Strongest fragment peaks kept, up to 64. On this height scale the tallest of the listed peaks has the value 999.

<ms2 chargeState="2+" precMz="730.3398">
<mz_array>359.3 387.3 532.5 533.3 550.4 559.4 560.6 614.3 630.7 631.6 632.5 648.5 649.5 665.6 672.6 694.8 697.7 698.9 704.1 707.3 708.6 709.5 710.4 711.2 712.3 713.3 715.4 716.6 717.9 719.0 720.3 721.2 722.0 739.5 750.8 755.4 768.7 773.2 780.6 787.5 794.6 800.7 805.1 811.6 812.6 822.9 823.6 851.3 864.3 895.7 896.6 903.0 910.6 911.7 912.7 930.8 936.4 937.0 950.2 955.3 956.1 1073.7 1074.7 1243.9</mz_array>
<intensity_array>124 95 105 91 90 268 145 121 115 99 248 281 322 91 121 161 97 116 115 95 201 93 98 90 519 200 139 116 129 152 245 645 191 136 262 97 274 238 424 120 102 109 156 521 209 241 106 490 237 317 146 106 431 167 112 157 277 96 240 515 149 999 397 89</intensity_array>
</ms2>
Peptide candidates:
- SEGIYVYDTNGNK (confidence 0.99)
Chemical formula: C63H94N16O24
Monoisotopic mass: 1458.6627 Da
Explained intensity: 31%
Cleavages seen: 5 of 12
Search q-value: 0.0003
Stretches of unproven order: S1-E2, G3-I4, D8-K13
Peaks accounted for: b4 = 387.3; b5-H2O = 532.5; b5 = 550.4; y6 = 648.5; b6 = 649.5; parent-H2O²⁺ = 721.2; b7-H2O = 794.6; y7 = 811.6; y8 = 910.6; y8 isotope = 911.7; y9 = 1073.7; y9 isotope = 1074.7; y11 = 1243.9

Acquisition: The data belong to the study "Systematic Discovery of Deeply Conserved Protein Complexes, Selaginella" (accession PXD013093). Origin (species): Selaginella moellendorffii. Sample details: run type: fraction series; material: green tissue; extract: native protein extract, size exclusion chromatography; fraction: SEC fraction 06. The digestion used trypsin. MS used: Orbitrap Fusion Lumos. Fragment m/z values are accurate only to about 0.5.